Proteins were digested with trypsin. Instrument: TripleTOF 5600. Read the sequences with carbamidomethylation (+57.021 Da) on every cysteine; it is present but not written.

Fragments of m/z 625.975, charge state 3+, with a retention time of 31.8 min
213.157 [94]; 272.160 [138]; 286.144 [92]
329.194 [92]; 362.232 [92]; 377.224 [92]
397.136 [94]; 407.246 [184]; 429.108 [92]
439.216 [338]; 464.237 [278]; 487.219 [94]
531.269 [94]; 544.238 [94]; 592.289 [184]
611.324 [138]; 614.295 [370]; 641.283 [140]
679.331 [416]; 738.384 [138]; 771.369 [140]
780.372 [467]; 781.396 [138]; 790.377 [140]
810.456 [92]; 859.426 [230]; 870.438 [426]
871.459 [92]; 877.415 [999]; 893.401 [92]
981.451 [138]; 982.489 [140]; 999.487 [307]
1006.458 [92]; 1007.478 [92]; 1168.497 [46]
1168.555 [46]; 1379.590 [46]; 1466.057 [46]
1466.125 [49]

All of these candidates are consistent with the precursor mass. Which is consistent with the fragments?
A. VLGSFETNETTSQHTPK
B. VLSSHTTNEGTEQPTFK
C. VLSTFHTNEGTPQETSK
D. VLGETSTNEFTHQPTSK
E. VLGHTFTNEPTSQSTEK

E, i.e. VLGHTFTNEPTSQSTEK. Matching the b and y ions to the spectrum gives 1 for A, 1 for B, 4 for C, 2 for D and 11 for E.

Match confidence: very strong
Explained peaks: 877.415 = y8; 780.372 = y7; 870.438 = b8; 679.331 = y6; 439.216 = y8²⁺; 999.487 = b9; 464.237 = y4; 859.426 = y8-H2O; 407.246 = b4; 592.289 = y5; 738.384 = b7-H2O; 213.157 = b2; 1006.458 = y9